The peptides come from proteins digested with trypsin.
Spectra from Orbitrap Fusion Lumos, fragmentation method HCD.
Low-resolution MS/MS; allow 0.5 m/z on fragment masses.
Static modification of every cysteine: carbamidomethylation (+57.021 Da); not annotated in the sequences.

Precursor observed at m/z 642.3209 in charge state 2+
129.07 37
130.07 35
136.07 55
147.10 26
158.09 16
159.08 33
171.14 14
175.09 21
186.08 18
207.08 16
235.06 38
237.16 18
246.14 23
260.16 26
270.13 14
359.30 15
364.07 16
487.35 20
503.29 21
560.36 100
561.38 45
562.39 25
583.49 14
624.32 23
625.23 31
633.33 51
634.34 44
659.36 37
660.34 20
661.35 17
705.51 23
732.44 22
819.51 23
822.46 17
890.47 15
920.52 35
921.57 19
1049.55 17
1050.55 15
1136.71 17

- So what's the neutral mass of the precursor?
  Taking the proton mass 1.00728 off the m/z and then multiplying by 2 gives 1282.627 Da.

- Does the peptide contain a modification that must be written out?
  Yes. To report: oxidation on M1.

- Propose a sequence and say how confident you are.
  M(+15.99)SETNAFQVLK (high, 99%)

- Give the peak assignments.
  633.33  precursor-H2O++
634.34  y5+
235.06  b2+
129.07  y1-H2O+
920.52  y8+
147.10  y1+
260.16  y2+
705.51  y6+
819.51  y7+
487.35  y4+
921.57  y8+ isotope
1049.55  y9+
1136.71  y10+
364.07  b3+
207.08  a2+
359.30  y3+

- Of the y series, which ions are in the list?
  y1, y2, y3, y4, y5, y6, y7, y8, y9 and y10.

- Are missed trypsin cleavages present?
  Count: 0.

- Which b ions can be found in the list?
  b2 and b3.